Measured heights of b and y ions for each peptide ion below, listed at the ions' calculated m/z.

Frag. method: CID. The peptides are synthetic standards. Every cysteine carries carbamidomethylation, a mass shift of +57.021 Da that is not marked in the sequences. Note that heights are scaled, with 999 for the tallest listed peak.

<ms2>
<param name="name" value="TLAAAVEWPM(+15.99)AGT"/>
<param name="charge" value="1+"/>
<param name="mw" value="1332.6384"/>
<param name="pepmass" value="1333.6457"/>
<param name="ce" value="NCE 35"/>
<mz_array>428.250 492.212 527.319 656.361 678.292 807.334 842.441 906.403 939.493 977.440 1048.477 1086.529 1119.514 1157.566 1214.587 1232.598</mz_array>
<intensity_array>50 539 30 110 589 200 999 110 90 80 70 120 100 689 460 20</intensity_array>
<annotation>"b5" "y5" "b6" "b7" "y6" "y7" "b8" "y8" "b9" "y9" "y10" "b10" "y11" "b11" "b12" "y12"</annotation>
</ms2>

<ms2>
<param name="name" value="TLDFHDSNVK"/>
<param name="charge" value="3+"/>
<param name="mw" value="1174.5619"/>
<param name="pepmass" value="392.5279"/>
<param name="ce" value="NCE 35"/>
<mz_array>215.139 330.166 350.175 423.709 447.256 481.222 537.764 562.283</mz_array>
<intensity_array>70 20 50 110 10 999 150 20</intensity_array>
<annotation>"b2" "b3" "y6++" "y7++" "y4" "y8++" "y9++" "y5"</annotation>
</ms2>

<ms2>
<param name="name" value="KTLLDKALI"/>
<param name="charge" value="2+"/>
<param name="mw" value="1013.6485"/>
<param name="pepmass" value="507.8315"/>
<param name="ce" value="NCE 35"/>
<mz_array>228.663 230.150 245.186 316.223 343.234 350.224 385.742 393.260 442.284 443.784 444.318 456.318 559.345 571.345 672.429 699.440 770.477 785.513 883.561 886.561</mz_array>
<intensity_array>40 80 120 80 100 20 60 60 999 80 200 160 180 220 220 220 160 280 100 579</intensity_array>
<annotation>"b4++" "b2" "y2" "y3" "b3" "b6++" "b7++" "y7++" "b8++" "y8++" "y4" "b4" "y5" "b5" "y6" "b6" "b7" "y7" "b8" "y8"</annotation>
</ms2>

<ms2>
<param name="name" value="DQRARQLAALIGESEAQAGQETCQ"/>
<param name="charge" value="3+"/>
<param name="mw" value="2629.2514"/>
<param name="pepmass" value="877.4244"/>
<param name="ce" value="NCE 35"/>
<mz_array>307.107 408.155 434.741 470.260 471.231 505.778 537.197 562.320 618.862 647.373 665.256 711.894 722.277 755.391 793.315 819.932 855.450 868.475 919.479 921.373 954.998 983.509 992.410 1010.549 1047.538 1080.521 1112.059 1121.453 1162.583 1194.090 1208.485 1242.598 1337.527 1394.549 1507.633 1509.813 1620.717 1691.754 1762.791</mz_array>
<intensity_array>30 30 50 70 20 180 30 280 999 50 20 380 100 100 160 180 260 230 430 80 260 70 90 20 260 10 350 60 320 40 120 320 30 260 80 20 30 10 10</intensity_array>
<annotation>"y2" "y3" "b7++" "b8++" "b4" "b9++" "y4" "b10++" "b11++" "b12++" "y5" "b13++" "y6" "b6" "y7" "b15++" "b16++" "b7" "b17++" "y8" "b18++" "b19++" "y9" "b9" "b20++" "y20++" "b21++" "y10" "b22++" "y22++" "y11" "b23++" "y12" "y13" "y14" "b14" "y15" "y16" "y17"</annotation>
</ms2>

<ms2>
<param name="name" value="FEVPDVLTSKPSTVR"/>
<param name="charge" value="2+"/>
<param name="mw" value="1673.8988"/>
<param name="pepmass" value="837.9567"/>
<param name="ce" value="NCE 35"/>
<mz_array>277.118 376.187 544.327 559.320 588.266 601.841 650.367 687.415 699.901 701.367 764.422 774.447 800.419 875.495 901.467 988.579 1087.647 1116.594 1202.674 1299.727 1300.678 1500.794</mz_array>
<intensity_array>50 20 110 250 50 20 999 120 420 60 30 130 70 210 30 240 130 30 30 210 100 10</intensity_array>
<annotation>"b2" "b3" "y10++" "y5" "b5" "y11++" "y12++" "y6" "y13++" "b13++" "y14++" "y7" "b7" "y8" "b8" "y9" "y10" "b10" "y11" "y12" "b12" "b14"</annotation>
</ms2>

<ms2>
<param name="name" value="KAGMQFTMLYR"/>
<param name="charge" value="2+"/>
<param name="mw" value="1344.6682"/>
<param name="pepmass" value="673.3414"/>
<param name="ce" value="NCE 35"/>
<mz_array>200.139 257.161 338.182 388.201 451.266 516.260 545.265 582.307 609.294 663.328 683.354 764.376 830.423 895.416 958.482 1008.501 1089.522 1146.543 1171.564 1217.581</mz_array>
<intensity_array>20 20 110 90 110 70 20 150 20 120 370 50 639 80 659 160 160 879 170 999</intensity_array>
<annotation>"b2" "b3" "y2" "b4" "y3" "b5" "y8++" "y4" "y10++" "b6" "y5" "b7" "y6" "b8" "y7" "b9" "y8" "y9" "b10" "y10"</annotation>
</ms2>